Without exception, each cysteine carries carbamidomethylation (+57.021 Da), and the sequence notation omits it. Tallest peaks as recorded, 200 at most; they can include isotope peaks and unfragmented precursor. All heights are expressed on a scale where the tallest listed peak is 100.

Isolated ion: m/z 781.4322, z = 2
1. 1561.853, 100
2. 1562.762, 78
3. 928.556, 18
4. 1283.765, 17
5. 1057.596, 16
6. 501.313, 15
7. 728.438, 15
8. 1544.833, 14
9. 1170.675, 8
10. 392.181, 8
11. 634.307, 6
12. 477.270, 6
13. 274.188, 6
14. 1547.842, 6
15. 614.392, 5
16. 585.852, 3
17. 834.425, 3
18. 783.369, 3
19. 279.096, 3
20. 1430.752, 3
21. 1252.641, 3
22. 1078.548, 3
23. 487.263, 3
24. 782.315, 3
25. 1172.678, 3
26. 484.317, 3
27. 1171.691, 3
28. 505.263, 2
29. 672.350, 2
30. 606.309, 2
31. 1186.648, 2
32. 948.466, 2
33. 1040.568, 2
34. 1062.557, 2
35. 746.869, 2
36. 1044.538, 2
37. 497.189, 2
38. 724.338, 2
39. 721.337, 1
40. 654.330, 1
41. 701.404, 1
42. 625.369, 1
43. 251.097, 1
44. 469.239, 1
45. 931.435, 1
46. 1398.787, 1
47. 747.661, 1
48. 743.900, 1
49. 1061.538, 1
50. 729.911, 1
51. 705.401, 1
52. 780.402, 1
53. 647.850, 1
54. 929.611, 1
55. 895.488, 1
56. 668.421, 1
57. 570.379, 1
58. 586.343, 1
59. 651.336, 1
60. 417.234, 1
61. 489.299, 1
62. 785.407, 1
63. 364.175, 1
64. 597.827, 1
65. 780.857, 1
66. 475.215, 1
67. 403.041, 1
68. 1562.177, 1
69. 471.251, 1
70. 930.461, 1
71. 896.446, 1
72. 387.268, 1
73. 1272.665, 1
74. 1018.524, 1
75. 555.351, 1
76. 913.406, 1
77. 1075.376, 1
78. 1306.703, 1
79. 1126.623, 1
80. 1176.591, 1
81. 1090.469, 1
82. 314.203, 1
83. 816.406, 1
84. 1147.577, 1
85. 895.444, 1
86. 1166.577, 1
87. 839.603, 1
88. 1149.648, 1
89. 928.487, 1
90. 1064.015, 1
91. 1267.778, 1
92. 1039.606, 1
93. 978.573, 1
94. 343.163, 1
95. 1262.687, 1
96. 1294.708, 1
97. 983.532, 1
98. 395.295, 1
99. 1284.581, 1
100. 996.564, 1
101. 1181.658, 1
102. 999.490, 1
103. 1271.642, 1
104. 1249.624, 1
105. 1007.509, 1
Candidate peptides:
1) YDLLEK[Lactyl]NINIVR (likely)
Explained peaks:
m/z 274.188: y2
m/z 387.268: y3
m/z 501.313: y4
m/z 614.392: y5
m/z 728.438: y6
m/z 928.556: y7
m/z 1057.596: y8
m/z 1170.675: y9
m/z 585.852: y9^2
m/z 1283.765: y10
m/z 1398.787: y11
m/z 279.096: b2
m/z 392.181: b3
m/z 505.263: b4
m/z 634.307: b5
m/z 834.425: b6
m/z 948.466: b7
m/z 1061.538: b8
m/z 1040.568: y8-NH3
m/z 816.406: b6-H2O
m/z 930.461: b7-H2O
m/z 931.435: b7-NH3
m/z 1271.642: b10-NH3
m/z 477.270: a4
m/z 606.309: a5
m/z 1561.853: p

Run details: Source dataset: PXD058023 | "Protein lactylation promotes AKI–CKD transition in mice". Species of origin: Mus musculus. Conditions of this sample: material: kidney. The digestion used trypsin. Instrument: timsTOF Pro. Fragment m/z values are singly charged equivalents where a charge could be assigned, and as recorded otherwise.